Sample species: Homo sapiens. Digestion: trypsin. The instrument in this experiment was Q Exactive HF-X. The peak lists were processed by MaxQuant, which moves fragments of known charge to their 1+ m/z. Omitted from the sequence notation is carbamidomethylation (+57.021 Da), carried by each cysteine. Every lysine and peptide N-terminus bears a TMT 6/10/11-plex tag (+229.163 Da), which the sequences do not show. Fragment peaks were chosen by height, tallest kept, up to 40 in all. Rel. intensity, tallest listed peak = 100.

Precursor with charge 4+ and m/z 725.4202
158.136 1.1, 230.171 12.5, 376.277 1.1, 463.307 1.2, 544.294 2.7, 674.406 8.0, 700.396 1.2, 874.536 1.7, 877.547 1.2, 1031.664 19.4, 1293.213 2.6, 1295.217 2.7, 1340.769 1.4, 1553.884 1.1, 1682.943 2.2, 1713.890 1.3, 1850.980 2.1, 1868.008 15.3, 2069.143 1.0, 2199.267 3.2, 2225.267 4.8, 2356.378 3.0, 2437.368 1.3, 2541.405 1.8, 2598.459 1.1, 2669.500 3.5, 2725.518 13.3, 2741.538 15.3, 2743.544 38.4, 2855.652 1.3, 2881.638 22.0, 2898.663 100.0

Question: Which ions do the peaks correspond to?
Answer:
2898.663 precursor
1031.664 y5
1868.008 b15
230.171 tag ion
674.406 y4
2225.267 b16
2199.267 y15
544.294 b4
1850.980 b15-NH3
1340.769 b9
700.396 b5
463.307 y2
376.277 y1
2598.459 y19
1553.884 b12

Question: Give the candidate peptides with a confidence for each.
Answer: AGADRPKGEAAAQADKPNSK (almost certain, 99%)